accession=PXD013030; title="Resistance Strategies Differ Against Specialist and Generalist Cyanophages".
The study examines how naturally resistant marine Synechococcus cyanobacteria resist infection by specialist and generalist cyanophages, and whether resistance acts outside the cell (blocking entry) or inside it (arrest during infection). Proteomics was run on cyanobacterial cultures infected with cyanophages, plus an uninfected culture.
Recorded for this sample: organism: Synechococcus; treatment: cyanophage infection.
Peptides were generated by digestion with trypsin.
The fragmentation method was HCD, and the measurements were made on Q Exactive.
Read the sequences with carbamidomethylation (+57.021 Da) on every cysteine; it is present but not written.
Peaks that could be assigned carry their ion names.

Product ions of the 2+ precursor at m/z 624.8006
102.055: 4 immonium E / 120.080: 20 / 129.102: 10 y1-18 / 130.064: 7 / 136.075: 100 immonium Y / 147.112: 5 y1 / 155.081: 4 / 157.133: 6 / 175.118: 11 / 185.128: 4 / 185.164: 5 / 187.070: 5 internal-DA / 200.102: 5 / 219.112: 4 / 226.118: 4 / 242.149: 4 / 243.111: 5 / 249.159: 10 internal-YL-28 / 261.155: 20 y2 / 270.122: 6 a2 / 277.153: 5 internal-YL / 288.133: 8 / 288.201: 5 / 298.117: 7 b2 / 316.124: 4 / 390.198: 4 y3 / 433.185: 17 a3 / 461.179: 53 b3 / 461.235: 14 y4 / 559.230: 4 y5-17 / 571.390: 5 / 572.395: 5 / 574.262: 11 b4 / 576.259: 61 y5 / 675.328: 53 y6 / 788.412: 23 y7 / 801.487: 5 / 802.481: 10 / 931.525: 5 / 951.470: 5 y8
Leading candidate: (pyro)-QWYLVDAENK (0.99)
PTMs: cyclisation to pyroglutamate on the N-terminus
Calculated mass: 1247.5823 Da
Backbone bonds with an ion: 8 of 9
Precursor neutral mass: 1247.587 Da
Residues whose order the peaks leave open: Q1-W2